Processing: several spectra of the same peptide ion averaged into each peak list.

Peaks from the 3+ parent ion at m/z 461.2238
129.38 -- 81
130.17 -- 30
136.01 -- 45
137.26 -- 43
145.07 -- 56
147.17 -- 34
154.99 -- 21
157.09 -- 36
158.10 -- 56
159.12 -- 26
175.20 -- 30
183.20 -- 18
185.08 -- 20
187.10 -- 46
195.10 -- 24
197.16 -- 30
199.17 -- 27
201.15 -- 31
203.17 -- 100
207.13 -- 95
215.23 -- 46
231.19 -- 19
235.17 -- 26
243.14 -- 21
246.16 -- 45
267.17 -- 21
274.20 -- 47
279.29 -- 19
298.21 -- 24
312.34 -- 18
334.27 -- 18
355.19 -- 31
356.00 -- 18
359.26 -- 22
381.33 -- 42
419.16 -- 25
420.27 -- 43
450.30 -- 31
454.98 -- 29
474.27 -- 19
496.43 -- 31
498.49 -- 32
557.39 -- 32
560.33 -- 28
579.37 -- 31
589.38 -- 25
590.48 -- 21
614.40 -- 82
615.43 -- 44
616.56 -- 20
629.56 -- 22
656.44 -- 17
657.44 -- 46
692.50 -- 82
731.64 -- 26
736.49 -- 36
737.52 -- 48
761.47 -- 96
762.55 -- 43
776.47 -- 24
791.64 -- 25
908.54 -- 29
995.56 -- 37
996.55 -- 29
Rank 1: SGEISFFGHC[+57.0215]LK [near certain]
Matched intensity: 34% | Bond coverage: 9 of 11
Peak labels: y1 = 147.17 | y3 = 420.27 | y4 = 557.39 | y4²⁺ = 279.29 | y5 = 614.40 | y6 = 761.47 | y6²⁺ = 381.33 | y7 = 908.54 | y7²⁺ = 454.98 | y8 = 995.56 | y8²⁺ = 498.49 | b2 = 145.07 | b3 = 274.20 | b5 = 474.27 | a3 = 246.16 | a4 = 359.26 | y5 isotope = 615.43 | y6 isotope = 762.55 | y8 isotope = 996.55

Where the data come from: Sample species: Zea mays. Frag. method: HCD. Fragment masses are of low resolution, good to about 0.5 m/z.